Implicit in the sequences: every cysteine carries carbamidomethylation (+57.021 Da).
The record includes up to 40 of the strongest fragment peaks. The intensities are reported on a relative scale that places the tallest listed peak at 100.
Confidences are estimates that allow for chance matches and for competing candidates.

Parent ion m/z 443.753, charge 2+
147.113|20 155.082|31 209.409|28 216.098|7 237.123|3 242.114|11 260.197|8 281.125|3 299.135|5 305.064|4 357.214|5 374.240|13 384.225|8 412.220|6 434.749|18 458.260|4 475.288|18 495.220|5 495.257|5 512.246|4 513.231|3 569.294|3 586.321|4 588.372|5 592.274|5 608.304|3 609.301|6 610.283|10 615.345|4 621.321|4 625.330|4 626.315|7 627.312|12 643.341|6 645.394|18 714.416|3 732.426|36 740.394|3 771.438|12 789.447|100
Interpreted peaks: y8 = 789.45 | y7 = 732.43 | b2 = 155.08 | y1 = 147.11 | y4 = 475.29 | y6 = 645.39 | prec-H2O 2+ = 434.75 | y3 = 374.24 | y8-H2O = 771.44 | b7 = 627.31 | b3 = 242.11 | b7-NH3 = 610.28 | a5 = 384.23 | y2 = 260.20 | int TN = 216.10 | b5 = 412.22 | b7-H2O = 609.30 | y3-NH3 = 357.21 | y5 = 588.37 | b6-H2O = 495.26 | b4 = 299.14 | y4-NH3 = 458.26 | b4-H2O = 281.13 | b8 = 740.39 | y7-H2O = 714.42
First choice: PGSGLTNIK
Confidence: confident
PTMs: none; Molecular formula: C38H67N11O13; Calculated mass: 885.4920 Da; Cleavages seen: 8 of 8; Source protein: Amyloid-beta precursor protein (App, P12023); Taxon: Mus musculus

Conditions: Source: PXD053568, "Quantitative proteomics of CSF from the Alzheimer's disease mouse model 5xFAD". organism=Mus musculus. Conditions of this sample: material: cerebrospinal fluid. Protein cleavage by trypsin. Mass spectrometer: Q Exactive HF. Fragmentation method: HCD.